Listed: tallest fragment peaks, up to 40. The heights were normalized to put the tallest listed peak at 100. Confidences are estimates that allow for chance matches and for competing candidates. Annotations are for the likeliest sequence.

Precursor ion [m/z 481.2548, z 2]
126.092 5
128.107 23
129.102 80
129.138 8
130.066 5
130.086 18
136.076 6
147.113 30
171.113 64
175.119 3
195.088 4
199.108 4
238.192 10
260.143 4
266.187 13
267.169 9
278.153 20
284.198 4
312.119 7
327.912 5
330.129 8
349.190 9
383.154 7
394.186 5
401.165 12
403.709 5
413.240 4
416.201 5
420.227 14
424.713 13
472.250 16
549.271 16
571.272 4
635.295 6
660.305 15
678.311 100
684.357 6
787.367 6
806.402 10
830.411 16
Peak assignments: y(6) at 678.311, y(1)-H2O at 129.102, y(1) at 147.113, a(1) at 128.107, y(2) at 278.153, y(1)-NH3 at 130.086, precursor-H2O++ at 472.250, y(5) at 549.271, y(6)-H2O at 660.305, y(4) at 420.227, b(2)-H2O at 266.187, internal EEAA at 401.165, y(7) at 806.402, y(3) at 349.190, b(2)-NH3 at 267.169, internal EEA at 330.129, internal EEA-H2O at 312.119, b(6) at 684.357, y(7)++ at 403.709, b(3) at 413.240, y(2)-H2O at 260.143, b(2) at 284.198
Potential peptides: {"(+42.01)-LKEEAAMK": "90%"}
Calculated monoisotopic mass: 960.4950 Da
Precursor error: +0.0 ppm
Intensity explained: 71%
Bonds covered: 7 of 7
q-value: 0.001
Protein match: Protein FAM162A (FAM162A, Q96A26)
Observed mass: 960.495 Da

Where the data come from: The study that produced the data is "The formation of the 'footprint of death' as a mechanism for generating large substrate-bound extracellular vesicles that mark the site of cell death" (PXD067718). Species: Homo sapiens. Recorded for this sample: strain: A431; treatment: BH3-mimetic cocktail (ABT-737 plus S63845); dose: 2.5 µM ABT-737, 0.5 µM S63845. Protein cleavage by trypsin. Tandem mass spectra were obtained on Orbitrap Eclipse by means of HCD fragmentation.